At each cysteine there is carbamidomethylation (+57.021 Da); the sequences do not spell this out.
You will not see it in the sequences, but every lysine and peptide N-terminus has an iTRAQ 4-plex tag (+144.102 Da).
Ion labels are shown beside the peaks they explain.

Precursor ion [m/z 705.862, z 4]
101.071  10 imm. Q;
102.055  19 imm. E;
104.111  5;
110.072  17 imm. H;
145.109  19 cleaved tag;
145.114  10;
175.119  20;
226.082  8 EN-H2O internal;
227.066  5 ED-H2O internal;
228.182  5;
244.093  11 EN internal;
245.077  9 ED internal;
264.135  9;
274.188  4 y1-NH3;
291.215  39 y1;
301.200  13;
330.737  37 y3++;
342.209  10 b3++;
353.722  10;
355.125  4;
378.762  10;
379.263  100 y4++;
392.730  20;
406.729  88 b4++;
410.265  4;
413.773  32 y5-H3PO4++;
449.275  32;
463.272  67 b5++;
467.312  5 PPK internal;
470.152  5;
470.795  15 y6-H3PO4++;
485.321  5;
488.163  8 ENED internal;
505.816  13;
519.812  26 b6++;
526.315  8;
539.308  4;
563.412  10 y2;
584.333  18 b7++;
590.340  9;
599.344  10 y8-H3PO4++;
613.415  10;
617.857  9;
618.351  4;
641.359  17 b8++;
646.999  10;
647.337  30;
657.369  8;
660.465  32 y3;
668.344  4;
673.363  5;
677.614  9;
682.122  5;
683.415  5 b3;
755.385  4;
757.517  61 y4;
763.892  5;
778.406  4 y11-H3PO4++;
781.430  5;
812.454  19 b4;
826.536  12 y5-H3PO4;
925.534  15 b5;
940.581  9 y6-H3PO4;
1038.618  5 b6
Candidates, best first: {"HKEELLENEDEQNS[+79.9663]PPKK": 0.99}
PTMs: phosphorylation on S14 | Molecular formula: C107[13C]12H195N30[15N]4O42P | Calculated monoisotopic mass: 2819.4190 Da | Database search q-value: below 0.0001 | From protein: Sister chromatid cohesion protein PDS5 homolog B (Pds5b, Q4VA53) | Residues: 1268-1285 | Taxon: Mus musculus

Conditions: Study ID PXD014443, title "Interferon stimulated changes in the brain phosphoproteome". Taxonomy: Mus musculus. Urea/thiourea lysis, reduction/alkylation, trypsin digestion, 4-plex iTRAQ labelling, phosphopeptide enrichment into single, multi and non-phosphorylated pools, offline HILIC fractionation (10 fractions), DDA on Q Exactive Plus. Sample details: material: primary astrocytes; extract: singly phosphorylated peptides; fraction: 2. Proteolytic enzyme: trypsin.